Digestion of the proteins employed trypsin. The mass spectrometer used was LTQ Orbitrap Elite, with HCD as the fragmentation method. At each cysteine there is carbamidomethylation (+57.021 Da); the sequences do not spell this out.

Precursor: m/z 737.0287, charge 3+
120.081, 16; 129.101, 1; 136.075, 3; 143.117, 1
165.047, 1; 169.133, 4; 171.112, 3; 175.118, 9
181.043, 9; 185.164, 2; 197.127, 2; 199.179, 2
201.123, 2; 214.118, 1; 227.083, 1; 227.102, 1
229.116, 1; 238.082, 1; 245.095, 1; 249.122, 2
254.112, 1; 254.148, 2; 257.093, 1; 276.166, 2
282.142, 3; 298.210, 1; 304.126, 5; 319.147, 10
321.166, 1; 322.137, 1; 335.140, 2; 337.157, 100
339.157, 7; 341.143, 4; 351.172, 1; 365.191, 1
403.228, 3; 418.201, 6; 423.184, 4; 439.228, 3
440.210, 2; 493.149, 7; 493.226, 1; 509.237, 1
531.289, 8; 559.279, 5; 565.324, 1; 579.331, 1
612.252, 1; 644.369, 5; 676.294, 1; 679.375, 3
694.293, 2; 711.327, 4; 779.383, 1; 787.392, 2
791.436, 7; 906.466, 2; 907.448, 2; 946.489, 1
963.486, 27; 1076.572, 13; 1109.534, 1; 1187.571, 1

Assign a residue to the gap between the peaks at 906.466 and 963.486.
For a gap of 57.020, the match is glycine (G), with residue mass 57.021.

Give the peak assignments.
175.118 -> y1 +R; 418.201 -> y3 +QD; 531.289 -> y4 +L; 644.369 -> y5 +L; 791.436 -> y6 +F; 906.466 -> y7 +D; 963.486 -> y8 +G; 1076.572 -> y9 +I; 322.137 -> b3 +SSF; 423.184 -> b4 +T; 694.293 -> b7 +PSS; 304.126 -> b3-H2O; 676.294 -> b7-H2O; 341.143 -> int(PEN); 440.210 -> int(PENV); 120.081 -> Imm-F

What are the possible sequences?
SSFTPSSPENVIGDFLLQDR, very high

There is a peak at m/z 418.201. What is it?
Peak m/z 418.201 -> y3: the last 3 residues (QDR), charge 1+.

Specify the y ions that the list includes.
y1, y3, y4, y5, y6, y7, y8 and y9.